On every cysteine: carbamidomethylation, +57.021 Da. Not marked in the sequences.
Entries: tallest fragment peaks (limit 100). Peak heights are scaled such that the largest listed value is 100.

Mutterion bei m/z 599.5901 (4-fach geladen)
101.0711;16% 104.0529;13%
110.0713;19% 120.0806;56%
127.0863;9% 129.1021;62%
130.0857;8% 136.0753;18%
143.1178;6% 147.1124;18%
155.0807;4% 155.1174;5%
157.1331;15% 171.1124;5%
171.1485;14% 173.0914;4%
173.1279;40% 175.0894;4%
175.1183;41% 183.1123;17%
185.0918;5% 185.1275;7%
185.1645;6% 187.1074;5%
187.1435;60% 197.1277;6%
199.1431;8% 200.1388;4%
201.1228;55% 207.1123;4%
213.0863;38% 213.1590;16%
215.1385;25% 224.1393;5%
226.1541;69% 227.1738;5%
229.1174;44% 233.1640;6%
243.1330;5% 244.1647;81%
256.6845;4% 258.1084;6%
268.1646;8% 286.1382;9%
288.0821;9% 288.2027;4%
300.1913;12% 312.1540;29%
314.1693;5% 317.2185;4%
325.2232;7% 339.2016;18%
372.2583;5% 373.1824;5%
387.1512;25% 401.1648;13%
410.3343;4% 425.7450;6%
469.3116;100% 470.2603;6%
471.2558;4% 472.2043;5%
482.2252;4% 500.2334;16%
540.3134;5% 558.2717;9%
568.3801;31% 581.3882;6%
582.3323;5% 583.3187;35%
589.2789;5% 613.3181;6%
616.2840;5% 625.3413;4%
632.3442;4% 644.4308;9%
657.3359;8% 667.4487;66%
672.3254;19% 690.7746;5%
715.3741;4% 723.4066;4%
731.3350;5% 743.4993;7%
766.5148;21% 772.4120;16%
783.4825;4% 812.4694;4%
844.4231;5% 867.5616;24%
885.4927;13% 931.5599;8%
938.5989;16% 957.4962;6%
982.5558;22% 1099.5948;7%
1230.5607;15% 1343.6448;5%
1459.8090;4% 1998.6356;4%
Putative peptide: LDGDVLMKDVQEIATVVVPKPK via the M+1 peak
Estimated confidence: 90%
Mods: none; Chemical formula: C107H184N26O33S; Calculated mass: 2393.3240 Da; Explained intensity: 50%; Bonds covered: 15 of 21; Taxon: Homo sapiens; Residues the ladder does not order: L1-D2, M7-E12
Ions assigned:
ion	m/z
imm. Q	101.0711
imm. M	104.0529
y1-H2O+	129.1021
y1-NH3+	130.0857
y1+	147.1124
a2+	201.1228
y2-H2O+	226.1541
b2+	229.1174
y2+	244.1647
b3+	286.1382
int(DGD)	288.0821
int(TVV)	300.1913
int(EIA)	314.1693
int(VPK)	325.2232
y3+	372.2583
int(DGDV)	387.1512
b4+	401.1648
y4+	469.3116
int(VQEI)	470.2603
int(KDVQ)	471.2558
int(DVQE)	472.2043
b5-H2O+	482.2252
b5+	500.2334
y5+	568.3801
b6+	613.3181
y6+	667.4487
b12++	672.3254
y7+	766.5148
y8+	867.5616
y9+	938.5989
b12+	1343.6448

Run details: The sample derives from Homo sapiens. Conditions of this sample: method: strong cation exchange fractionation; extract: strong cation exchange peptide fraction; fraction: SCX fraction X. Protein cleavage by trypsin. Fragmented using HCD.